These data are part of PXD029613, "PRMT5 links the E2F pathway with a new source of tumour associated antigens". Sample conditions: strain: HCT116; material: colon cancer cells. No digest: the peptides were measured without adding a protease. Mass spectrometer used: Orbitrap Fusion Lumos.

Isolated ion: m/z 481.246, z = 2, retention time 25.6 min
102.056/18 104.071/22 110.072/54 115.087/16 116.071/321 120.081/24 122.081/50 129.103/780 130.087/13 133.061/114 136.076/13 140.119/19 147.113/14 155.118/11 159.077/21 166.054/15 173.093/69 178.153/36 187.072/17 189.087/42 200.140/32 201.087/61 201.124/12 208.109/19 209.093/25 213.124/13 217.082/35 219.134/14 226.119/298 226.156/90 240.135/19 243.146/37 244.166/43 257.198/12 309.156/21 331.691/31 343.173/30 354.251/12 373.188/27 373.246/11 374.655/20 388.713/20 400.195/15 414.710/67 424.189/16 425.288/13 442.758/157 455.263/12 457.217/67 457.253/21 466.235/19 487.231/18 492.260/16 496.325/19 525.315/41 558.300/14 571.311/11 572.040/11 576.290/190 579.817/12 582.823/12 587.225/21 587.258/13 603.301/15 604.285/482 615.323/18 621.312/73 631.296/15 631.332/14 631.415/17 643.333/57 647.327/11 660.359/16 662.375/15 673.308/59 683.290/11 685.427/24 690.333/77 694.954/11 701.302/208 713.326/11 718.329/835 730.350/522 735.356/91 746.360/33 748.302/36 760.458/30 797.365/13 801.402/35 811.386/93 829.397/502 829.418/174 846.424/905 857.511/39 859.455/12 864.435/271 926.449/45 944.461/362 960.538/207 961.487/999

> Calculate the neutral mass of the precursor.
960.477 Da. Working: subtract the proton mass 1.00728 from the m/z, then multiply by 2.

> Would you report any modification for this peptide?
No, there is none to report.

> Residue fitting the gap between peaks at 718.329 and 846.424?
The step is 128.095; lysine (K) has residue mass 128.095 and matches it.

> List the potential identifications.
- GERGGFNKP: 0.99

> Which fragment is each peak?
E immonium (102.056), y1 (116.071), F immonium (120.081), a2 (159.077), b2 (187.072), y2-H2O (226.156), y2 (244.166), b3 (343.173), b4 (400.195), b8-H2O(2+) (414.710), b5 (457.217), a6 (576.290), b6-NH3 (587.258), b6 (604.285), a7 (690.333), b7-NH3 (701.302), b7 (718.329), b8-NH3 (829.397), b8 (846.424), precursor (961.487)